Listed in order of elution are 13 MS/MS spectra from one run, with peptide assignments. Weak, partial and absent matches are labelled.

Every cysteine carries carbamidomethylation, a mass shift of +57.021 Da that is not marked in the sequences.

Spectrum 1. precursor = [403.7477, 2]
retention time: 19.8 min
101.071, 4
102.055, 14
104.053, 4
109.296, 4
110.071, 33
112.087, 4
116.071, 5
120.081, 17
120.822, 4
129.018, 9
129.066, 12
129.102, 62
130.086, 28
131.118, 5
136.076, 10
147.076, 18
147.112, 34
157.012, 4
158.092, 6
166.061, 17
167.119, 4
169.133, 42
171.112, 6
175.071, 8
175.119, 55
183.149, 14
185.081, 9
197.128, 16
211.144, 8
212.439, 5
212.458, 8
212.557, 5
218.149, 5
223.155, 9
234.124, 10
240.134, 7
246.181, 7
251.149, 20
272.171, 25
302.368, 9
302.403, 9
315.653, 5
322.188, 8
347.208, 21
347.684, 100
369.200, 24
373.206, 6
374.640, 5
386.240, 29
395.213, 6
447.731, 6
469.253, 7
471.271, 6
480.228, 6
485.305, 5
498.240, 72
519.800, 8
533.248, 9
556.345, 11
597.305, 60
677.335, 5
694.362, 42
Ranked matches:
- LHAVPAAK (probable)
Elemental formula: C37H63N11O9
Calculated monoisotopic mass: 805.4810 Da
Mass error: -0.2 ppm
Share of listed intensity explained: 27%
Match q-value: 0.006
Observed mass: 805.481 Da
Annotation:
  110.07 imm. H
  129.10 y1-H2O
  130.09 y1-NH3
  147.11 y1
  218.15 y2
  223.16 a2
  240.13 int PAA
  251.15 b2
  322.19 b3
  347.21 y7 2+
  386.24 y4
  485.31 y5
  556.35 y6

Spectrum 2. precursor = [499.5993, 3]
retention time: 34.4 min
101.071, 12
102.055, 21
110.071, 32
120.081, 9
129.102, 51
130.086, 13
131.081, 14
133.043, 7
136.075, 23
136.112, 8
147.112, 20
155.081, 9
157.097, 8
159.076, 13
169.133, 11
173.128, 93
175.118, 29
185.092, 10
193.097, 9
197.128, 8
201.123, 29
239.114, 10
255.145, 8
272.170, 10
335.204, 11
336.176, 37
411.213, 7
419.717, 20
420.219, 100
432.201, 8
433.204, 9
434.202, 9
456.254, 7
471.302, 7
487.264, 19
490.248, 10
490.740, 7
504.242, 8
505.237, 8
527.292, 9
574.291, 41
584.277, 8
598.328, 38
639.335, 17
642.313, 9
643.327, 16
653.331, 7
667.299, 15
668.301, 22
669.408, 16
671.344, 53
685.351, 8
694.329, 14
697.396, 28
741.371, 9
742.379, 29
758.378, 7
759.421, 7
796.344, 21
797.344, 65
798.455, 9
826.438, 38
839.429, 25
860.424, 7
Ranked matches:
- ALRGEAVEPSGGTPR (confident)
Elemental formula: C62H105N21O22
Calculated monoisotopic mass: 1495.7743 Da
Mass error: +1.2 ppm
Share of listed intensity explained: 30%
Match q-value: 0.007
Species: Rattus norvegicus
Observed mass: 1495.776 Da
Annotation:
  102.06 imm. E
  175.12 y1
  255.15 y2-NH3
  272.17 y2
  336.18 y7 2+
  456.25 int LRGE
  487.26 y5
  527.29 b5
  574.29 y6
  598.33 b6
  653.33 y7-H2O
  669.41 a7
  671.34 y7
  697.40 b7
  798.46 a8
  826.44 b8

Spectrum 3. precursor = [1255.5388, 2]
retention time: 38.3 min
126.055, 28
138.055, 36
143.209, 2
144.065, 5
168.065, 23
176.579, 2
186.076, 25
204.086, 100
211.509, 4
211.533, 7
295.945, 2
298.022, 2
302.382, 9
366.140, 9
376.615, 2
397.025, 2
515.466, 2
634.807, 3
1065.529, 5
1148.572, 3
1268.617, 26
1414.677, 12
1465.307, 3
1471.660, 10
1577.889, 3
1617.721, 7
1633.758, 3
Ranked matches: not identified
Observed mass: 2509.063 Da

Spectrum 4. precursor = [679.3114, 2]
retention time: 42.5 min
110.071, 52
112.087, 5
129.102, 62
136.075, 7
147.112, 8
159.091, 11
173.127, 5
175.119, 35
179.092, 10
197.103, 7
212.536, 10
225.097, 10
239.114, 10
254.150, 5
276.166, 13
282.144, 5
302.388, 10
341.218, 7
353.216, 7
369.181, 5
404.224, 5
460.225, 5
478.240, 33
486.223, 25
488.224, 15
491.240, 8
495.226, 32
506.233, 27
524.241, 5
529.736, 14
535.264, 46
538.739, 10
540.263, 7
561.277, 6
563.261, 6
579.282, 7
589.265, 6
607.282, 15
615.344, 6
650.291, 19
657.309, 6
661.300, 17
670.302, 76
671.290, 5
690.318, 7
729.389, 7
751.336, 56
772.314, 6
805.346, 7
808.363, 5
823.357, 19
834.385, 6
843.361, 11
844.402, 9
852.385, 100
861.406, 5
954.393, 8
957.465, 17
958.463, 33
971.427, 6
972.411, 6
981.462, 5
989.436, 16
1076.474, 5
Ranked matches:
- (pyro)-QGLSHTTDMQTR (confident)
Elemental formula: C54H88N18O21S
Calculated monoisotopic mass: 1356.6092 Da
Mass error: -0.7 ppm
Share of listed intensity explained: 69%
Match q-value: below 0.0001
Species: Mus musculus
Observed mass: 1356.608 Da
Annotation:
  110.07 imm. H
  112.09 imm. R-NH3
  175.12 y1
  197.10 int SH-CO
  225.10 int SH
  239.11 int HT
  254.15 a3
  276.17 y2
  282.14 b3
  404.22 y3
  478.24 a5
  486.22 y8-H2O 2+
  488.22 b5-H2O
  495.23 y8 2+
  506.23 b5
  529.74 y9-H2O 2+
  535.26 y4
  538.74 y9 2+
  579.28 a6
  589.27 b6-H2O
  607.28 b6
  650.29 y5
  670.30 precursor-H2O 2+
  690.32 b7-H2O
  751.34 y6
  805.35 b8-H2O
  823.36 b8
  852.39 y7
  954.39 b9
  971.43 y8-H2O
  972.41 y8-NH3
  989.44 y8
  1076.47 y9

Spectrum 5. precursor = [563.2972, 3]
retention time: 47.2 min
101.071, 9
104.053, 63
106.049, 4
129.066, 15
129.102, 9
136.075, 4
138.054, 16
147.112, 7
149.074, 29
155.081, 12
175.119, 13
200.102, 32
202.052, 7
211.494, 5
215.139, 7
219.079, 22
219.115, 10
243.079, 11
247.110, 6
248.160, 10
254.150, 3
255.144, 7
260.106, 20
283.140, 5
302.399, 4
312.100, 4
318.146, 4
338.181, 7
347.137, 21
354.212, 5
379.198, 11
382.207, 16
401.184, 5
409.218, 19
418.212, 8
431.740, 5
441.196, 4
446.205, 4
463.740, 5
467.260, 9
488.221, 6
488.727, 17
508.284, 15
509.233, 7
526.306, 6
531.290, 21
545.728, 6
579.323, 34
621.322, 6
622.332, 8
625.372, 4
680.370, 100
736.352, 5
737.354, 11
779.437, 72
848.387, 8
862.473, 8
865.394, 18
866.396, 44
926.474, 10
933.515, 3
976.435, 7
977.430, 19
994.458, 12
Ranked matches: unidentified
Observed mass: 1686.870 Da
Several fragments fit a peptide of similar m/z: GAAM(ox)VTAVAYR (2+, m/z 563.29): b2 129.07, y1 175.12, b3 200.10, y2 338.18, b4 347.14, y3 409.22, b5 446.21, y4 508.28, y5 579.32, y6 680.37, y7 779.44, y8 926.47

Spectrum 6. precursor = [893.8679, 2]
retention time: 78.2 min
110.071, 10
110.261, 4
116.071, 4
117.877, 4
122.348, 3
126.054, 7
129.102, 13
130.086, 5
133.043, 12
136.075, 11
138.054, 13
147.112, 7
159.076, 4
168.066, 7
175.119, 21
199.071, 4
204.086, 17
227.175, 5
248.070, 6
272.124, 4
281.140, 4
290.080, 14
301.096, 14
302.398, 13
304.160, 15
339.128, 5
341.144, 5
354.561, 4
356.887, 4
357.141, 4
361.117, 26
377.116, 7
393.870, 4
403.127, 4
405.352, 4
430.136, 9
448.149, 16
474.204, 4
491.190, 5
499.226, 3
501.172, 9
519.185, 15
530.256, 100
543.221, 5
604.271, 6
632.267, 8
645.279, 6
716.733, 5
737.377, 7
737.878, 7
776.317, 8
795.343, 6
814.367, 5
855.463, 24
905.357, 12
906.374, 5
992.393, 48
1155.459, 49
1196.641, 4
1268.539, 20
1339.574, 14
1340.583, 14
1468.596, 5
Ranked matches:
- ASCEALYSEMDPEER (confident)
Elemental formula: C72H111N19O30S2
Calculated monoisotopic mass: 1785.7186 Da
Mass error: +1.5 ppm
Share of listed intensity explained: 68%
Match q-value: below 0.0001
Observed mass: 1785.721 Da
Annotation:
  133.04 imm. C(cam)
  136.08 imm. Y
  159.08 b2
  175.12 y1
  248.07 int SC
  290.08 int CE
  301.10 b3-H2O
  304.16 y2
  361.12 int CEA
  377.12 int SCE
  430.14 b4-H2O
  448.15 b4
  474.20 int CEAL
  491.19 a5
  501.17 b5-H2O
  519.19 b5
  530.26 y4
  604.27 a6
  632.27 b6
  645.28 y5
  776.32 y6
  905.36 y7
  906.37 y7 iso1
  992.39 y8
  1155.46 y9
  1268.54 y10
  1339.57 y11
  1340.58 y11 iso1

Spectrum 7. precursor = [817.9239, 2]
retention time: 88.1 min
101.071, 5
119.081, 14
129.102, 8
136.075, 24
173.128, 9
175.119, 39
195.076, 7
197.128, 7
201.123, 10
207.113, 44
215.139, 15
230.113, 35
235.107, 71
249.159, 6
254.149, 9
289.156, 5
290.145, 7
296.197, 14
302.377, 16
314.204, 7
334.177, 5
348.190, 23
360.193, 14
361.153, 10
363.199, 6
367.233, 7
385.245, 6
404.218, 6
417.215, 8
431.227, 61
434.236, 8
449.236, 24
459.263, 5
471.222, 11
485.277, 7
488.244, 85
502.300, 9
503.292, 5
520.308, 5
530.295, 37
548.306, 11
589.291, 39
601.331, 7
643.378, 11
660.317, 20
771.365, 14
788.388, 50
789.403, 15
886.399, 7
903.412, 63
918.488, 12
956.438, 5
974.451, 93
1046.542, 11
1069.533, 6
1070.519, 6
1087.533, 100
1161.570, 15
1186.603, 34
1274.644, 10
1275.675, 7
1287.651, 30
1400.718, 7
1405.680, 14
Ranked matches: no reliable match
Observed mass: 1633.833 Da

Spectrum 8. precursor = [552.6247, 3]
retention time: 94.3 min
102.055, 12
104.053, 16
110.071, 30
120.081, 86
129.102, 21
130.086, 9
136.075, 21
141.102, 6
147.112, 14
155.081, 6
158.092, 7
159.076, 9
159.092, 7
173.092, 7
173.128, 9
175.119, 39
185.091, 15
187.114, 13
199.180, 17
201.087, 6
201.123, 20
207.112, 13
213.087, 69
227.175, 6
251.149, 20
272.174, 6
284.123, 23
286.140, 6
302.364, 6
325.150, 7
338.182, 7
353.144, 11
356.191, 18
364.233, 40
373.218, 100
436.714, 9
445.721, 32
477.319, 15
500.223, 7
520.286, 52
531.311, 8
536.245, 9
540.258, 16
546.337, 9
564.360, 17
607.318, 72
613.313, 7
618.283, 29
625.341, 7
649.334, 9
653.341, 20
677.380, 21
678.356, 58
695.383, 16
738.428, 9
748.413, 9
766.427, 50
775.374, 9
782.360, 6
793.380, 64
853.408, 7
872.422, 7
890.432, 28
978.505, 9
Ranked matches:
- LIHLSMAPDASFPTR (confident)
Elemental formula: C74H118N20O21S
Calculated monoisotopic mass: 1654.8501 Da
Mass error: +1.3 ppm
Share of listed intensity explained: 77%
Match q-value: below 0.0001
Observed mass: 1654.852 Da
Annotation:
  104.05 imm. M
  110.07 imm. H
  120.08 imm. F
  158.09 y1-NH3
  159.08 int AS
  173.13 int LS-CO
  175.12 y1
  185.09 int PD-CO
  187.11 y3 2+
  199.18 a2
  201.12 int LS
  213.09 int PD
  227.18 b2
  251.15 int IH
  284.12 int APD
  338.18 int HLS
  356.19 y3-NH3
  364.23 b3
  373.22 y3
  436.71 y8-H2O 2+
  445.72 y8 2+
  477.32 b4
  520.29 y4
  546.34 b5-H2O
  607.32 y5
  677.38 b6-H2O
  678.36 y6
  695.38 b6
  738.43 a7
  748.41 b7-H2O
  766.43 b7
  775.37 y7-H2O
  793.38 y7
  872.42 y8-H2O
  890.43 y8
  978.51 b9

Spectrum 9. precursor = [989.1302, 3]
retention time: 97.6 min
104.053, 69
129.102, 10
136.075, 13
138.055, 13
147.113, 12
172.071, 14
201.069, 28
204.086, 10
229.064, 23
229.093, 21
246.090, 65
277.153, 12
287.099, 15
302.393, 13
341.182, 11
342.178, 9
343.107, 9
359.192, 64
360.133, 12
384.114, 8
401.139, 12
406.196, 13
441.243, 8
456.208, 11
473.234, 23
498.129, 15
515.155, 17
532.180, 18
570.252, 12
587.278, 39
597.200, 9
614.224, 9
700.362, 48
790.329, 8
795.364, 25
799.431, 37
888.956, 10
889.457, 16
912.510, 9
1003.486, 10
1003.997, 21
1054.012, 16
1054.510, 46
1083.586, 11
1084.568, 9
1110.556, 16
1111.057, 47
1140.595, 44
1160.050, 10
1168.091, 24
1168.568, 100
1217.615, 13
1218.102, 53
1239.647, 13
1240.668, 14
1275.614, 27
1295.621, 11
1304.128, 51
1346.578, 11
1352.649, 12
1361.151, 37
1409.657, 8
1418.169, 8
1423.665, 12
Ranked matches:
- MNNGDVDLTNDRYSMVGGNLVINNPDK (confident)
Elemental formula: C122H197N37O45S2
Calculated monoisotopic mass: 2964.3706 Da
Mass error: -0.6 ppm
Share of listed intensity explained: 54%
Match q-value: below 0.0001
Observed mass: 2964.369 Da
Annotation:
  104.05 imm. M
  129.10 y1-H2O
  136.08 imm. Y
  147.11 y1
  172.07 int NG
  229.06 b2-NH3
  229.09 int NN
  246.09 b2
  287.10 int NGD
  341.18 y3-H2O
  342.18 int INN
  343.11 b3-NH3
  359.19 y3
  360.13 b3
  401.14 int NNGD
  441.24 int VINN
  456.21 y4-NH3
  473.23 y4
  515.16 b5-NH3
  532.18 b5
  570.25 y5-NH3
  587.28 y5
  614.22 b6-NH3
  700.36 y6
  799.43 y7
  888.96 y16 2+
  889.46 y16 2+ iso1
  912.51 y8
  1003.49 y18 2+
  1004.00 y18 2+ iso1
  1054.01 y19 2+
  1083.59 y10
  1110.56 y20 2+
  1140.60 y11
  1217.62 y22 2+

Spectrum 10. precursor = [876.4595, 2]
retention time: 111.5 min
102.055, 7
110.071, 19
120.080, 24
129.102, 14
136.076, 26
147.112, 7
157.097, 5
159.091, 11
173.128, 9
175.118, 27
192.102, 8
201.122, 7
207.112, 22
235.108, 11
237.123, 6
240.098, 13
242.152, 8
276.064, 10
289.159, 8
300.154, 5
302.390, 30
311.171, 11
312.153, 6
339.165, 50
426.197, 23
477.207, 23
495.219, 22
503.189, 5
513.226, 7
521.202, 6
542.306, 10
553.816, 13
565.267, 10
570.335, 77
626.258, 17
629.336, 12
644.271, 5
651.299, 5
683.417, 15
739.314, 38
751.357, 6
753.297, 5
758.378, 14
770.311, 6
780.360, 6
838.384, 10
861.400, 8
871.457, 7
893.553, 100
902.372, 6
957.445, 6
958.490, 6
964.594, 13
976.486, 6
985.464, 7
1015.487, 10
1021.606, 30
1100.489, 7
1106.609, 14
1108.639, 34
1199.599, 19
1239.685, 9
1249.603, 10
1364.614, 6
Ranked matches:
- (pyro)-QQVSSMSGAPLLPQGLR (confident)
Elemental formula: C75H126N22O24S
Calculated monoisotopic mass: 1750.9036 Da
Mass error: +0.5 ppm
Share of listed intensity explained: 47%
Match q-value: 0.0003
Species: Mus musculus
Observed mass: 1750.904 Da
Annotation:
  175.12 y1
  240.10 b2
  311.17 a3
  339.17 b3
  426.20 b4
  495.22 b5-H2O
  513.23 b5
  570.34 y5
  626.26 b6-H2O
  644.27 b6
  683.42 y6
  770.31 b8-H2O
  893.55 y8
  964.59 y9
  1021.61 y10
  1108.64 y11
  1239.69 y12

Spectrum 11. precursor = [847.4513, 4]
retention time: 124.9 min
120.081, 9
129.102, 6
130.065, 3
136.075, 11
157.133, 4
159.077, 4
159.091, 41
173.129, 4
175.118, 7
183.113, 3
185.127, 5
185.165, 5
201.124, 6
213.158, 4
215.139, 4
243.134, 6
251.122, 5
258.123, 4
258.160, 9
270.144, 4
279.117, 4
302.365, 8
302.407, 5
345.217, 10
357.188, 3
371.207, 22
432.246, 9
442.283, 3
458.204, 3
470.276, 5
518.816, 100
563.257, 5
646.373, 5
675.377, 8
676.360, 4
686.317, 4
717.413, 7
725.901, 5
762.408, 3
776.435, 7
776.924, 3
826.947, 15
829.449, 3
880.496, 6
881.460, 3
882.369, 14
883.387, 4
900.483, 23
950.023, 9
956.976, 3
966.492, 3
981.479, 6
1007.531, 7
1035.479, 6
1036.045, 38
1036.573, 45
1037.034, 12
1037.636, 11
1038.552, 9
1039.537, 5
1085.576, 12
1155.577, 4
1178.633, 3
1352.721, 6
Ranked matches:
- VTSPPTVQSTISSSPIHQLSSTIGTYATLSPTK (possible)
Observed mass: 3385.776 Da
Annotation:
  129.10 y1-H2O
  136.08 imm. Y
  173.13 a2
  183.11 b2-H2O
  201.12 b2
  270.14 b3-H2O
  345.22 y3
  432.25 y4
  646.37 y6
  717.41 y7
  880.50 y8
  981.48 b10-NH3
  1038.55 y10

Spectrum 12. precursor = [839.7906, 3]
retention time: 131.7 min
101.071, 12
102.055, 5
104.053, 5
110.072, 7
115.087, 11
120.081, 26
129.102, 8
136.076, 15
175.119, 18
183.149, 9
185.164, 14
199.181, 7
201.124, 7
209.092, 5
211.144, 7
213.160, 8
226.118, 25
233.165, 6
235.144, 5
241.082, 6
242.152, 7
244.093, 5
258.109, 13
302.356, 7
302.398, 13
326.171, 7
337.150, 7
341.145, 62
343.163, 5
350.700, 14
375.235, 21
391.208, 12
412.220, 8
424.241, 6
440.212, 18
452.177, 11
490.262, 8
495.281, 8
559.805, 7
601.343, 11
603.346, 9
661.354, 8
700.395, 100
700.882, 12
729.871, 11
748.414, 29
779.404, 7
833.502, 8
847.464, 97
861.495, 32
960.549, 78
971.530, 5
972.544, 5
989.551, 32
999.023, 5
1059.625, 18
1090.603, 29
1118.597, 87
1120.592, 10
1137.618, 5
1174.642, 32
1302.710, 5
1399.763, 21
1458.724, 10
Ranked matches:
- FSRPIFIQEPQDVIFPLDLSR (confident)
Elemental formula: C118H181N29O32
Calculated monoisotopic mass: 2516.3427 Da
Mass error: +2.9 ppm
Share of listed intensity explained: 84%
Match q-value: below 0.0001
Species: Mus musculus
Observed mass: 2516.350 Da
Annotation:
  101.07 imm. Q
  102.06 imm. E
  120.08 imm. F
  175.12 y1
  183.15 int PI-CO
  185.16 int VI-CO
  201.12 int LS
  211.14 int PI
  213.16 int VI
  226.12 int PQ
  242.15 int IQ
  244.09 int QD
  258.11 int QE
  326.17 int PLD
  341.15 int PQD
  343.16 int QDV
  350.70 y6 2+
  375.24 y3
  391.21 b3
  424.24 y7 2+
  440.21 int PQDV
  490.26 y4
  495.28 b8 2+
  559.81 b9 2+
  601.34 b5
  603.35 y5
  700.40 y6
  729.87 b12 2+
  748.41 b6
  779.40 b13 2+
  833.50 a7
  847.46 y7
  861.50 b7
  960.55 y8
  989.55 b8
  1059.63 y9
  1090.60 a9
  1118.60 b9
  1174.64 y10
  1302.71 y11
  1399.76 y12
  1458.72 b12

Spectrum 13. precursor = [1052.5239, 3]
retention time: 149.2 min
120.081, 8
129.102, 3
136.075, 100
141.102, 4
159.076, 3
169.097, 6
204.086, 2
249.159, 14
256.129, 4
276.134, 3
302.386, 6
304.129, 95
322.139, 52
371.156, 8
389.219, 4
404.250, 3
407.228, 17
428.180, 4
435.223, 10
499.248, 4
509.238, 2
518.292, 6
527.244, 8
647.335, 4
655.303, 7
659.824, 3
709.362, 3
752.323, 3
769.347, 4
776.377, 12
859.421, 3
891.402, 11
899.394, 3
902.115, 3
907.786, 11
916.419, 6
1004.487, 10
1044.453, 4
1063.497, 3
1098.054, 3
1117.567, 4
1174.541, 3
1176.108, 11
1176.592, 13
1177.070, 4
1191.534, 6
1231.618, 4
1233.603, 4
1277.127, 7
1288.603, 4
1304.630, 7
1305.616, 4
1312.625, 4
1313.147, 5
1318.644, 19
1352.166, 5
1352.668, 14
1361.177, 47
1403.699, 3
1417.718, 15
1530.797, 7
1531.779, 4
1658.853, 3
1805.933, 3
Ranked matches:
- ASYIPASDGVQNFFQIVSNLLDEENKEK (confident)
Elemental formula: C140H215N35O48
Calculated monoisotopic mass: 3154.5459 Da
Mass error: +1.3 ppm
Share of listed intensity explained: 83%
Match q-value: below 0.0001
Observed mass: 3154.550 Da
Annotation:
  120.08 imm. F
  129.10 y1-H2O
  136.08 imm. Y
  141.10 int PA-CO
  159.08 b2
  169.10 int PA
  256.13 int PAS
  276.13 int FQ
  304.13 b3-H2O
  322.14 b3
  371.16 int PASD
  389.22 int FQI
  404.25 y3
  407.23 a4
  428.18 int PASDG
  435.22 b4
  518.29 y4
  527.24 int PASDGV
  647.34 y5
  659.82 y11 2+
  709.36 y12 2+
  776.38 y6
  891.40 y7
  1004.49 y8
  1098.05 y18 2+
  1117.57 y9
  1176.11 y20 2+
  1176.59 y20 2+ iso1
  1231.62 y10
  1233.60 y21 2+
  1277.13 y22 2+
  1318.64 y11
  1352.17 y24-H2O 2+
  1352.67 y24-NH3 2+
  1361.18 y24 2+
  1417.72 y12
  1530.80 y13
  1531.78 y13 iso1
  1658.85 y14
  1805.93 y15

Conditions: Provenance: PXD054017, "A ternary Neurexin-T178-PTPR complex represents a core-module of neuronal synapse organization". Organisms in this study: Mus musculus and Rattus norvegicus. Recorded for this sample: material: brain membrane fraction; treatment: none (input membranes); method: Q Exactive HF-X, HCD top25. Proteins were proteolysed with trypsin. Fragmented using HCD.